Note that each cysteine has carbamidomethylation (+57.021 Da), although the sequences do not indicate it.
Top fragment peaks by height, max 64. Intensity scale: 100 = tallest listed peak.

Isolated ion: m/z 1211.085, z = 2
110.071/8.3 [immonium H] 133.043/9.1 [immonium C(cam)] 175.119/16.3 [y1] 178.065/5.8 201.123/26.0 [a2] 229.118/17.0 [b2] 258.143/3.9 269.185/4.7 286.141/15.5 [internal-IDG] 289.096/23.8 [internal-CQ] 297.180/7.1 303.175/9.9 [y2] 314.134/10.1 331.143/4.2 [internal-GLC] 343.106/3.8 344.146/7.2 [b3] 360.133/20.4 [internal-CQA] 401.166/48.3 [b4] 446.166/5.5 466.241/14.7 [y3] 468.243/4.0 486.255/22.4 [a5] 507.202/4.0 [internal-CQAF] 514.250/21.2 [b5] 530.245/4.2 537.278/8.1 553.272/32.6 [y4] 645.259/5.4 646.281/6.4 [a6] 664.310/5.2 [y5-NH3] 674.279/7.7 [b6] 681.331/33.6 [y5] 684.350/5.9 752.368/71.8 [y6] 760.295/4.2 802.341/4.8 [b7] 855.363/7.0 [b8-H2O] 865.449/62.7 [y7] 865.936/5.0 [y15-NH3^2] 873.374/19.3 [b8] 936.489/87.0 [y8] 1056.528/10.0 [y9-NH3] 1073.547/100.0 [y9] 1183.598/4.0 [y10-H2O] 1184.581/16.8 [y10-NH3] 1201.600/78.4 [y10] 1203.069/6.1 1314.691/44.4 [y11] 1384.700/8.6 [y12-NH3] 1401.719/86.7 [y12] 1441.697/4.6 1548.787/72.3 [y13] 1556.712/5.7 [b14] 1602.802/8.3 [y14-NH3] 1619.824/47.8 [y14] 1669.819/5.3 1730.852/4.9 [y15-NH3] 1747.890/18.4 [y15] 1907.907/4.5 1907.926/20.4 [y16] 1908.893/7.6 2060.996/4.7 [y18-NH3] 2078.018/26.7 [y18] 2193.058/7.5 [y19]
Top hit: DIDGLCQAFSLQHALAQSYQR (prob. 0.99)
Explained intensity: 92% | Backbone bonds with an ion: 19 of 20 | Precursor neutral mass: 2420.155 Da | Order not shown by the fragments: D1-I2

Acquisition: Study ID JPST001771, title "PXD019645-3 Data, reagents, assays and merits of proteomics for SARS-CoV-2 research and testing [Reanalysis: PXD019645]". Sample details: material: cells. Digestion of the proteins employed trypsin. Instrument of acquisition: Orbitrap Fusion Lumos.